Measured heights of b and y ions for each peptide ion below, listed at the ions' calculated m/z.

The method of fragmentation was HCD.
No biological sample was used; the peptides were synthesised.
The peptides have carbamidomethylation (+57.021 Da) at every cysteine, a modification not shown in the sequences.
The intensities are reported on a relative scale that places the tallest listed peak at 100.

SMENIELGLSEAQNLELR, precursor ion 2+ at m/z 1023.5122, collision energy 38
175.12, 40 y1
219.08, 44 b2
288.20, 55 y2
348.12, 26 b3
417.25, 16 y3
462.17, 29 b4
530.33, 12 y4
575.25, 21 b5
644.37, 16 y5
704.29, 5 b6
772.43, 12 y6
843.47, 43 y7
972.51, 22 y8
1059.54, 61 y9
1172.63, 20 y10
1229.65, 100 y11
1342.73, 48 y12
1471.78, 40 y13
1584.86, 4 y14

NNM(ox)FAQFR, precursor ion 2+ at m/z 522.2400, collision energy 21
175.12, 14 y1
229.09, 43 b2
322.19, 43 y2
376.13, 43 b3
408.20, 24 y6++
450.25, 43 y3
465.22, 52 y7++
521.28, 71 y4
523.20, 10 b4
594.23, 14 b5
668.35, 100 y5
722.29, 5 b6
815.39, 62 y6

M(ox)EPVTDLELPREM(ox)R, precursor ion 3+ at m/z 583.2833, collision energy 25
277.09, 17 b2
322.15, 1 y2
409.22, 2 y6++
530.28, 5 y8++
587.80, 3 y9++
638.32, 12 y10++
687.86, 5 y11++
736.38, 100 y12++
800.90, 3 y13++

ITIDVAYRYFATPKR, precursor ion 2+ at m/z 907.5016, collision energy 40
175.12, 100 y1
215.14, 50 b2
303.21, 3 y2
328.22, 2 b3
400.27, 21 y3
443.25, 22 b4
501.31, 7 y4
519.80, 2 y8++
542.32, 5 b5
572.35, 10 y5
601.33, 2 y9++
636.85, 7 y10++
686.38, 62 y11++
719.42, 13 y6
743.89, 3 y12++
800.44, 3 y13++
882.48, 26 y7
932.52, 7 b8
1095.58, 3 b9
1313.69, 5 b11
1414.74, 5 b12
1639.88, 10 b14

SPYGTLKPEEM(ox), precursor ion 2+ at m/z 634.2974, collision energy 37
166.05, 26 y1
185.09, 42 b2
295.10, 12 y2
348.16, 7 b3
405.18, 6 b4
424.14, 2 y3
506.22, 3 b5
521.19, 100 y4
590.78, 3 y10++
619.31, 2 b6
649.29, 18 y5
747.40, 1 b7
762.37, 7 y6
863.42, 6 y7
920.44, 19 y8
1083.50, 12 y9

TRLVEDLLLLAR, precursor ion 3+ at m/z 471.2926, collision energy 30
175.12, 13 y1
236.67, 4 y4++
246.16, 17 y2
258.16, 1 b2
293.21, 3 y5++
357.69, 6 b6++
359.24, 56 y3
371.24, 2 b3
414.23, 3 b7++
470.31, 8 b4
470.78, 2 b8++
472.32, 100 y4
585.41, 39 y5
599.35, 7 b5
698.49, 2 y6
714.38, 76 b6
813.52, 2 y7
827.46, 61 b7
940.55, 21 b8
942.56, 2 y8
1053.63, 3 b9

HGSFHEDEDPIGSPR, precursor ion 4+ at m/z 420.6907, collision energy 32
175.12, 7 y1
195.09, 4 b2
272.17, 8 y2
282.12, 2 b3
283.63, 8 b5++
348.15, 9 b6++
359.20, 4 y3
405.66, 28 b7++
416.23, 100 y4
429.19, 6 b4
470.18, 19 b8++
527.70, 96 b9++
529.31, 6 y5
566.25, 8 b5
576.22, 6 b10++
695.29, 3 b6
810.32, 2 b7
1054.39, 8 b9